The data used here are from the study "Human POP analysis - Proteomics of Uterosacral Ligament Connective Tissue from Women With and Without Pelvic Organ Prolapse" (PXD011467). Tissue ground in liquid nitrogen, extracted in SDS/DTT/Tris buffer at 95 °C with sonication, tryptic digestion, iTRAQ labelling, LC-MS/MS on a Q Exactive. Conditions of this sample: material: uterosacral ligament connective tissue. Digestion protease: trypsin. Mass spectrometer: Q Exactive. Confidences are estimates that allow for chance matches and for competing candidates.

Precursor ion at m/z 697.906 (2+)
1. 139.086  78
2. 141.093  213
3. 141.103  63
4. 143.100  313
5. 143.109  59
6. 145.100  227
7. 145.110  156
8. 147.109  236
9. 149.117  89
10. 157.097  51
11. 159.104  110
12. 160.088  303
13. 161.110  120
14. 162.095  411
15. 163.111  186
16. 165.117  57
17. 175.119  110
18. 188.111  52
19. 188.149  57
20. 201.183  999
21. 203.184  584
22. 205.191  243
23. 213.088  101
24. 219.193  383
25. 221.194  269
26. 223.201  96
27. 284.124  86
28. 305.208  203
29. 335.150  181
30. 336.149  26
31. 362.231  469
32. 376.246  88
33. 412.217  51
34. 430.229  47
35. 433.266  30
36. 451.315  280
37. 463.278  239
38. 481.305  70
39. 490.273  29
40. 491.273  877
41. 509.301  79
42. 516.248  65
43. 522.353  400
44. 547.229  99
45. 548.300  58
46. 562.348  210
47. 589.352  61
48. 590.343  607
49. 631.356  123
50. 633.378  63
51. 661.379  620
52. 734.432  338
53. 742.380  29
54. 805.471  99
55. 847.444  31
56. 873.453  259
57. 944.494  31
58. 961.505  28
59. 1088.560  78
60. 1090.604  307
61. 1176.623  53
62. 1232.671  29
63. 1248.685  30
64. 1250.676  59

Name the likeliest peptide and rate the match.
* (itraq8)-GEVAPDAK(itraq8), 0.99

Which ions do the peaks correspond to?
451.315 is y1, 522.353 is y2, 734.432 is y4, 805.471 is y5, 362.231 is b1, 491.273 is b2, 590.343 is b3, 661.379 is b4, 873.453 is b6, 944.494 is b7, 463.278 is a2, 562.348 is a3, 284.124 is int. APD

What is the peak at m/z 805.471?
The ion observed at m/z 805.471 is y5. It represents the last 5 residues (APDAK), charge 1+.

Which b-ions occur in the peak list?
b1, b2, b3, b4, b6 and b7.

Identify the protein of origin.
Galectin-1 (LGALS1, P09382), residues 22 to 29.